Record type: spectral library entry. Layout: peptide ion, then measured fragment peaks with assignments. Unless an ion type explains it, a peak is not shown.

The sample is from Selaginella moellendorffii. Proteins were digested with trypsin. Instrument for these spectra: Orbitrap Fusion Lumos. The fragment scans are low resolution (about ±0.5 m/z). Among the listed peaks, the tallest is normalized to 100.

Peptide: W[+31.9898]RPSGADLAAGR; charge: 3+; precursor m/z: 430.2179
232.22 | 18 "y_2"
301.86 | 10 "y_6++"
303.19 | 74 "y_3"
344.36 | 10 "b_6++"
374.28 | 100 "y_4"
401.93 | 35 "b_7++"
485.00 | 49 "b_9-H2O++"
487.38 | 23 "y_5"
493.95 | 68 "b_9++"
536.06 | 88 "y_11++"
602.50 | 13 "y_6"
802.50 | 12 "b_7"
Conf.: strong, 90%